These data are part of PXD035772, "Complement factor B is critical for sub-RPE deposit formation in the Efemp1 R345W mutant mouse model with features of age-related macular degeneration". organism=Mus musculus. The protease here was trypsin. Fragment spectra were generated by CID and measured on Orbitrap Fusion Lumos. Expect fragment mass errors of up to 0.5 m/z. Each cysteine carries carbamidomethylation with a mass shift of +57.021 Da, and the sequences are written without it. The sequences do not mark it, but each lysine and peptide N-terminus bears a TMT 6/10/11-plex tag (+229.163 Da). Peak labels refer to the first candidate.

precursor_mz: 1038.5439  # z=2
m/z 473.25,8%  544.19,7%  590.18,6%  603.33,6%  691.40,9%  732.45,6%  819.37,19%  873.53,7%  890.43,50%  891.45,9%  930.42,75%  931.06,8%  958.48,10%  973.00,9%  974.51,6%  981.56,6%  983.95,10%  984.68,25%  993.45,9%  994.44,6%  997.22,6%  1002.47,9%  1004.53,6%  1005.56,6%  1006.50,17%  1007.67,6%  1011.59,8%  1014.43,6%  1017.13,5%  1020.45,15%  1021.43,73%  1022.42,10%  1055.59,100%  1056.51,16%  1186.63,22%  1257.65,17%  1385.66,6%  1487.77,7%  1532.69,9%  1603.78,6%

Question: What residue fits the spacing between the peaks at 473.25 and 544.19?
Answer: The two peaks differ by 70.94; this matches alanine (A), residue mass 71.04.

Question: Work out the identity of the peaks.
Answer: y3 +LNK at 603.33; y4 +E at 732.45; y6 +PE at 958.48; y7 +P at 1055.59; y8 +M at 1186.63; y9 +A at 1257.65; y10 +Q at 1385.66; y11 +F at 1532.69; y12 +A at 1603.78; b2 +NE at 473.25; b3 +A at 544.19; b4 +F at 691.40; b5 +Q at 819.37; b6 +A at 890.43; b7 +M at 1021.43; b6-NH3 at 873.53; b7-NH3 at 1004.53; a7 at 993.45; b6 M+1 at 891.45; b7 M+1 at 1022.42; y7 M+1 at 1056.51

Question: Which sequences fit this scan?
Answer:
1. NEAFQAMPPEELNK [confident, 99%]

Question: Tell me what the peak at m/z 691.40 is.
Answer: The ion b4 gives the peak at m/z 691.40; it corresponds to the first 4 residues (NEAF), charge 1+.

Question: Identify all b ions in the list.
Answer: b2, b3, b4, b5, b6 and b7.